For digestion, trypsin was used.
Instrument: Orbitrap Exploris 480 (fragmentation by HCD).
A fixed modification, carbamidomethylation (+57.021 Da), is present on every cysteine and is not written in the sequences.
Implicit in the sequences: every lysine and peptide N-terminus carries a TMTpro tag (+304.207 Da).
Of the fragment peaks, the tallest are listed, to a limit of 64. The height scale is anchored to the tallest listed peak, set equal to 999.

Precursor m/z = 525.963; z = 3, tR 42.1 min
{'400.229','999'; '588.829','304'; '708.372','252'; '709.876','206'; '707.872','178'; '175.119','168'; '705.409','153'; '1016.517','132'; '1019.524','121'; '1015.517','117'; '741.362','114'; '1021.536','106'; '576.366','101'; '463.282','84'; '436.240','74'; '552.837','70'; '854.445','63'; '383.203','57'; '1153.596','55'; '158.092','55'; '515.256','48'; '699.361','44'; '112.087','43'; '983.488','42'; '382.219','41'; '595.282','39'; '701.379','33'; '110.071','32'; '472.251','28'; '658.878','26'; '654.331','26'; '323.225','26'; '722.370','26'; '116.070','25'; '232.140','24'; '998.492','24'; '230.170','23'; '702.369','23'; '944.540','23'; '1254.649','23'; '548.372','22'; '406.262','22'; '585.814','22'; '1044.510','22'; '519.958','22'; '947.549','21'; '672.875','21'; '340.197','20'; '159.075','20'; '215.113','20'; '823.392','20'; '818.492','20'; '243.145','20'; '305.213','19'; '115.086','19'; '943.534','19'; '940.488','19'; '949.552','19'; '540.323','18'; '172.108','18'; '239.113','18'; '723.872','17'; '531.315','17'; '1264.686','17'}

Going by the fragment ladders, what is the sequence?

Precursor record: m/z 525.963 | charge 3+ | neutral mass 1574.867 Da.

Here is the y series, read from the C-terminus and starting from water plus a proton (19.018):
y1 175.119: +156.101 = R
y2 232.140: +57.021 = G
y4 400.229: +168.089 = tentatively A + P, order unknown
y5 515.256: +115.027 = D
From: last y ion; to: whole peptide (MH+); difference: 1060.62 = an unread stretch

Here is the b series, read from the N-terminus and starting from a proton (1.007):
b1 406.262: +405.255 = T with the terminal +304.21
b2 463.282: +57.020 = G
b3 576.366: +113.084 = L/I
b4 705.409: +129.043 = E
b5 818.492: +113.083 = L/I

The complement of y 515.256 lies 243.13 from b 818.492: tentatively R + S, order unknown

Putting the steps together: TGLEL[243.13]D[168.089]GR. This is not a full sequence. I and L are not distinguished.

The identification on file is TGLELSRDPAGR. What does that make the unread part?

243.13 = SR (calculated 243.133)
168.089 = PA (calculated 168.090)
The peptide's calculated mass is 1574.870 Da.

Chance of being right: 99%
Annotation:
400.229 → y4
588.829 → b8++
175.119 → y1
705.409 → b4
741.362 → y7-NH3
576.366 → b3
463.282 → b2
436.240 → y8++
854.445 → y8-NH3
383.203 → y4-NH3
1153.596 → y11-NH3
158.092 → y1-NH3
515.256 → y5
112.087 → Imm-R-NH3
983.488 → y9-NH3
382.219 → y4-H2O
701.379 → b11++
472.251 → int. LSRD
654.331 → y6-NH3
232.140 → y2
548.372 → a3
406.262 → b1
585.814 → y11++
519.958 → p-H2O+++
672.875 → b10++
215.113 → y2-NH3
818.492 → b5
305.213 → tag ion
531.315 → b7++